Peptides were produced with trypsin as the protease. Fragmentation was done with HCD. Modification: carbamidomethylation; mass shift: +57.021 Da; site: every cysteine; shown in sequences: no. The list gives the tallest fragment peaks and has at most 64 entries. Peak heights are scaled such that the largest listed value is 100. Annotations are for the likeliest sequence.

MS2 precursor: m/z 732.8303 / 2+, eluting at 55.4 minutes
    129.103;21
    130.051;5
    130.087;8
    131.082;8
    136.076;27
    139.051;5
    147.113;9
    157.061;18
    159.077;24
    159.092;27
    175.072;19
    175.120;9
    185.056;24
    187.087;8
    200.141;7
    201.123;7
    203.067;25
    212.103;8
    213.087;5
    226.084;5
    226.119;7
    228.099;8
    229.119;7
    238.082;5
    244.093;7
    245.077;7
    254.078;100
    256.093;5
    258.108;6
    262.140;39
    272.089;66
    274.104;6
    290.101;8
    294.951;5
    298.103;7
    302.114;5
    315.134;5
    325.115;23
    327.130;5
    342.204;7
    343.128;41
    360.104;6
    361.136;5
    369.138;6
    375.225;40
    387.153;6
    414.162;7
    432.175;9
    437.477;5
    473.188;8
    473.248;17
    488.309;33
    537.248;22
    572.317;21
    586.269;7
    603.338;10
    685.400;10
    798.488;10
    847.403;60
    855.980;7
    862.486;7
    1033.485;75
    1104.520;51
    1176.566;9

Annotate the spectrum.
147.113 [y(1)], 262.140 [y(2)], 375.225 [y(3)], 488.309 [y(4)], 603.338 [y(5)], 847.403 [y(7)], 1033.485 [y(8)], 1104.520 [y(9)], 203.067 [b(2)], 290.101 [b(3)], 361.136 [b(4)], 432.175 [b(5)], 129.103 [y(1)-18], 130.087 [y(1)-17], 185.056 [b(2)-18], 272.089 [b(3)-18], 343.128 [b(4)-18], 414.162 [b(5)-18], 175.072 [a(2)], 131.082 [internal SA-28], 159.077 [internal SA], 201.123 [internal DL-28], 229.119 [internal DL], 245.077 [internal DE], 302.114 [internal WD], 342.204 [internal DLL], 360.104 [internal DED], 473.188 [internal DEDL], 159.092 [W immonium]

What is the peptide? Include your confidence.
DSSAAWDEDLLDK
Conf.: almost certain

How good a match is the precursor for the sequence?
Calculation gives m/z 732.8281, hence an error of +3.0 ppm.

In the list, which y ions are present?
y1, y2, y3, y4, y5, y7, y8 and y9.

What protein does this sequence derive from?
Interferon alpha-1/13 (IFNA1, P01562), residues 95 to 107.

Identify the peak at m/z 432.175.
mz=432.175; ion=b(5); description=the first 5 residues (DSSAA), charge 1+